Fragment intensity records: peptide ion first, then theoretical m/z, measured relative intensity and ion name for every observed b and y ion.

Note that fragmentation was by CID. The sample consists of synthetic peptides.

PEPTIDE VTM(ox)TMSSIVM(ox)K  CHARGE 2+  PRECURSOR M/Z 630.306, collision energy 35
201.123[4] (b2)
294.148[13] (y2)
340.686[1] (y6(2+))
348.159[6] (b3)
393.217[22] (y3)
406.206[1] (y7(2+))
449.206[11] (b4)
506.301[13] (y4)
530.248[56] (y9(2+))
580.247[29] (b5)
580.772[40] (y10(2+))
593.333[32] (y5)
667.279[7] (b6)
680.365[100] (y6)
754.311[3] (b7)
811.405[27] (y7)
867.395[8] (b8)
912.453[49] (y8)
966.463[7] (b9)
1059.488[18] (y9)
1113.499[11] (b10)
1160.536[1] (y10)

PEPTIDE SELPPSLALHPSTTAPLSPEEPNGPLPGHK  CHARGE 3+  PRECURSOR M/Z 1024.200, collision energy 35
330.166[4] (b3)
341.193[2] (y3)
353.206[1] (y7(2+))
410.227[1] (y8(2+))
427.219[3] (b4)
438.246[19] (y4)
458.754[6] (y9(2+))
523.275[7] (y10(2+))
523.287[7] (b10(2+))
524.271[2] (b5)
551.330[2] (y5)
587.796[9] (y11(2+))
611.304[4] (b6)
615.330[1] (b12(2+))
636.323[54] (y12(2+))
648.383[6] (y6)
679.839[27] (y13(2+))
705.404[9] (y7)
716.378[21] (b14(2+))
724.388[16] (b7)
736.381[22] (y14(2+))
751.896[9] (b15(2+))
784.907[100] (y15(2+))
795.425[10] (b8)
800.422[4] (b16(2+))
819.447[3] (y8)
856.965[4] (b17(2+))
900.481[30] (b18(2+))
916.500[99] (y9)
964.989[10] (y19(2+))
1013.516[56] (y20(2+))
1013.528[56] (b20(2+))
1045.542[41] (y10)
1045.568[41] (b10)
1078.050[23] (b21(2+))
1126.576[1] (b22(2+))
1138.587[25] (y22(2+))
1142.620[2] (b11)
1174.106[54] (y23(2+))
1174.585[71] (y11)
1229.652[1] (b12)
1260.635[3] (b25(2+))
1271.638[100] (y12)
1274.164[26] (y25(2+))
1330.700[2] (b13)
1358.670[23] (y13)
1427.759[12] (y28(2+))
1431.748[5] (b14)
1471.754[13] (y14)
1502.785[44] (b15)
1568.807[25] (y15)
1599.838[1] (b16)
1639.844[1] (y16)
1712.922[8] (b17)
1740.891[1] (y17)
1799.954[18] (b18)
1841.939[1] (y18)
1928.971[1] (y19)

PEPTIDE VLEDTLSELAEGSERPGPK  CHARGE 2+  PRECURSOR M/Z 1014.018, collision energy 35
301.187[1] (y3)
398.240[27] (y4)
457.229[13] (b4)
514.262[1] (y10(2+))
554.341[29] (y5)
558.277[4] (b5)
635.325[3] (y12(2+))
671.361[10] (b6)
678.841[8] (y13(2+))
683.383[16] (y6)
735.383[22] (y14(2+))
758.393[4] (b7)
770.416[28] (y7)
785.907[42] (y15(2+))
815.402[4] (b15(2+))
827.437[100] (y8)
843.421[30] (y16(2+))
887.436[15] (b8)
907.942[29] (y17(2+))
956.480[68] (y9)
964.484[20] (y18(2+))
1000.520[10] (b9)
1027.517[87] (y10)
1071.557[9] (b10)
1140.601[80] (y11)
1200.599[12] (b11)
1257.621[6] (b12)
1269.643[35] (y12)
1344.653[1] (b13)
1356.675[92] (y13)
1469.759[18] (y14)
1473.696[4] (b14)
1570.807[6] (y15)
1629.797[55] (b15)
1685.834[4] (y16)
1726.849[2] (b16)
1783.871[6] (b17)
1814.877[5] (y17)

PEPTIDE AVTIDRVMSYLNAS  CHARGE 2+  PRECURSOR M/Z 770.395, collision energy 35
272.160[1] (b3)
291.130[3] (y3)
378.224[1] (b7(2+))
385.245[1] (b4)
404.214[6] (y4)
487.260[1] (b9(2+))
500.271[1] (b5)
567.277[6] (y5)
568.792[3] (b10(2+))
578.277[1] (y10(2+))
625.334[8] (b11(2+))
634.819[1] (y11(2+))
654.309[13] (y6)
656.373[3] (b6)
682.356[23] (b12(2+))
685.343[3] (y12(2+))
717.874[100] (b13(2+))
755.441[8] (b7)
785.350[2] (y7)
884.418[1] (y8)
886.482[32] (b8)
973.514[12] (b9)
1040.519[1] (y9)
1136.577[24] (b10)
1155.546[1] (y10)
1249.661[16] (b11)
1268.630[1] (y11)
1363.704[2] (b12)
1369.678[1] (y12)

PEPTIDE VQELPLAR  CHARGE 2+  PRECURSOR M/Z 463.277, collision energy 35
175.119[1] (y1)
228.134[36] (b2)
246.156[1] (y2)
285.192[1] (y5(2+))
349.713[1] (y6(2+))
357.177[17] (b3)
359.240[1] (y3)
413.743[12] (y7(2+))
456.293[35] (y4)
470.261[5] (b4)
567.314[1] (b5)
569.377[21] (y5)
680.398[2] (b6)
698.420[100] (y6)
751.435[1] (b7)
826.478[1] (y7)

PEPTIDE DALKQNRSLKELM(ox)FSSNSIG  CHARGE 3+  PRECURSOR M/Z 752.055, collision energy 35
276.155[2] (y3)
300.155[2] (b3)
390.198[3] (y4)
413.730[2] (b7(2+))
428.250[2] (b4)
457.246[3] (b8(2+))
477.230[1] (y5)
513.788[4] (b9(2+))
556.309[3] (b5)
564.262[5] (y6)
577.836[8] (b10(2+))
614.798[3] (y11(2+))
642.357[15] (b11(2+))
670.352[2] (b6)
671.340[31] (y12(2+))
698.899[11] (b12(2+))
714.856[63] (y13(2+))
772.417[14] (b13(2+))
826.453[2] (b7)
845.951[20] (b14(2+))
849.928[2] (y15(2+))
858.366[2] (y8)
889.467[17] (b15(2+))
913.485[4] (b8)
913.957[4] (y16(2+))
932.983[10] (b16(2+))
971.450[2] (y9)
978.004[8] (y17(2+))
990.004[34] (b17(2+))
1026.569[8] (b9)
1033.520[100] (b18(2+))
1034.546[48] (y18(2+))
1100.493[1] (y10)
1154.664[2] (b10)
1228.588[1] (y11)
1283.707[1] (b11)
1341.672[1] (y12)
1396.791[1] (b12)
1428.704[1] (y13)

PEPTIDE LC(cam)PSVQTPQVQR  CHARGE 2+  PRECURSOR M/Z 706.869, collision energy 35
274.122[7] (b2)
303.178[1] (y2)
371.175[1] (b3)
402.246[2] (y3)
428.735[1] (y7(2+))
458.207[1] (b4)
478.270[1] (y8(2+))
521.786[1] (y9(2+))
530.305[1] (y4)
557.275[3] (b5)
570.312[100] (y10(2+))
627.357[11] (y5)
650.327[5] (y11(2+))
685.334[7] (b6)
728.405[8] (y6)
786.381[4] (b7)
856.464[12] (y7)
883.434[1] (b8)
955.532[2] (y8)
1011.493[1] (b9)
1042.564[1] (y9)
1110.561[1] (b10)
1139.617[27] (y10)
1238.620[1] (b11)
1299.647[1] (y11)

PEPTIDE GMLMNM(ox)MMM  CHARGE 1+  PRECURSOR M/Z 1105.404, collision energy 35
412.139[2] (y3)
433.194[4] (b4)
547.237[3] (b5)
559.175[10] (y4)
673.218[26] (y5)
694.272[24] (b6)
804.258[21] (y6)
825.313[56] (b7)
917.342[37] (y7)
956.353[100] (b8)
1048.383[1] (y8)

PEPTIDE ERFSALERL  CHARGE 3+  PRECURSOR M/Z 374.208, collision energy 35
132.102[2] (y1)
209.126[3] (y3(2+))
217.113[1] (b3(2+))
265.668[57] (y4(2+))
286.151[1] (b2)
288.203[6] (y2)
296.148[15] (b5(2+))
301.187[6] (y5(2+))
344.703[11] (y6(2+))
352.690[20] (b6(2+))
417.211[100] (b7(2+))
417.246[100] (y3)
418.237[21] (y7(2+))
433.219[1] (b3)
495.262[5] (b8(2+))
496.288[1] (y8(2+))
520.251[4] (b4)
530.330[49] (y4)
591.289[21] (b5)
601.367[2] (y5)
688.399[1] (y6)
704.373[1] (b6)

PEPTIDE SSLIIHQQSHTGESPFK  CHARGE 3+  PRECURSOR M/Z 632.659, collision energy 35
196.121[1] (y3(2+))
288.155[12] (b3)
294.181[2] (y2)
304.158[2] (y5(2+))
326.195[2] (b6(2+))
383.193[5] (y7(2+))
390.224[2] (b7(2+))
391.234[6] (y3)
401.239[13] (b4)
451.722[4] (y8(2+))
454.253[2] (b8(2+))
478.266[14] (y4)
495.238[8] (y9(2+))
514.324[12] (b5)
559.267[9] (y10(2+))
566.299[18] (b10(2+))
645.333[2] (b12(2+))
651.382[5] (b6)
664.330[18] (y6)
691.826[85] (y12(2+))
709.855[12] (b13(2+))
748.368[100] (y13(2+))
753.371[9] (b14(2+))
765.378[16] (y7)
779.441[3] (b7)
801.897[4] (b15(2+))
804.910[56] (y14(2+))
861.452[25] (y15(2+))
875.431[14] (b16(2+))
902.437[3] (y8)
907.500[7] (b8)
989.469[9] (y9)
994.532[2] (b9)
1117.527[3] (y10)
1131.591[1] (b10)
1245.586[1] (y11)

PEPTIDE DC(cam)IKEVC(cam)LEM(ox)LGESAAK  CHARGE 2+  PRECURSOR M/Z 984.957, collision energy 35
276.065[1] (b2)
289.187[1] (y3)
376.219[12] (y4)
389.149[12] (b3)
476.226[1] (y9(2+))
505.262[6] (y5)
517.244[8] (b4)
562.283[24] (y6)
574.260[1] (b9(2+))
646.286[27] (b5)
662.318[1] (y12(2+))
675.367[16] (y7)
704.319[1] (b11(2+))
732.830[1] (b12(2+))
745.355[42] (b6)
790.887[38] (y14(2+))
797.352[3] (b13(2+))
822.403[26] (y8)
840.867[1] (b14(2+))
847.429[15] (y15(2+))
876.386[3] (b15(2+))
905.386[13] (b7)
911.905[7] (b16(2+))
927.444[85] (y16(2+))
951.445[36] (y9)
1018.470[15] (b8)
1064.529[24] (y10)
1147.512[23] (b9)
1224.560[100] (y11)
1294.548[8] (b10)
1323.628[68] (y12)
1407.632[15] (b11)
1452.671[70] (y13)
1464.653[6] (b12)
1580.766[18] (y14)
1593.696[14] (b13)
1680.728[3] (b14)
1693.850[2] (y15)
1751.765[6] (b15)
1822.802[6] (b16)

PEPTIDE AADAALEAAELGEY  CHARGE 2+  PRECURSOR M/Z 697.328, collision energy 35
258.108[3] (b3)
311.124[4] (y2)
329.146[3] (b4)
368.145[13] (y3)
400.183[9] (b5)
481.229[25] (y4)
513.267[32] (b6)
610.272[29] (y5)
642.309[89] (b7)
681.309[36] (y6)
713.346[24] (b8)
752.346[100] (y7)
784.384[35] (b9)
881.389[49] (y8)
913.426[40] (b10)
994.473[15] (y9)
1026.510[41] (b11)
1065.510[8] (y10)
1083.532[10] (b12)
1136.547[2] (y11)
1212.574[54] (b13)
1251.574[1] (y12)

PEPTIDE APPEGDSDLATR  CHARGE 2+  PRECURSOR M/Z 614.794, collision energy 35
175.119[1] (y1)
266.150[1] (b3)
276.167[1] (y2)
331.677[1] (y6(2+))
347.204[2] (y3)
389.190[1] (y7(2+))
395.193[5] (b4)
452.214[2] (b5)
460.288[7] (y4)
530.749[81] (y10(2+))
567.241[4] (b6)
575.315[2] (y5)
579.275[84] (y11(2+))
654.273[1] (b7)
662.347[7] (y6)
769.300[4] (b8)
777.374[4] (y7)
834.395[17] (y8)
882.384[2] (b9)
953.421[2] (b10)
963.438[5] (y9)
1054.469[1] (b11)
1060.491[100] (y10)
1157.543[1] (y11)

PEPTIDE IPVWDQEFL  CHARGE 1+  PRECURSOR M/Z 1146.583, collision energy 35
408.213[1] (y3)
496.292[11] (b4)
536.271[4] (y4)
611.319[36] (b5)
651.298[2] (y5)
739.377[27] (b6)
837.378[20] (y6)
868.420[100] (b7)
936.446[2] (y7)
1015.488[95] (b8)
1033.499[31] (y8)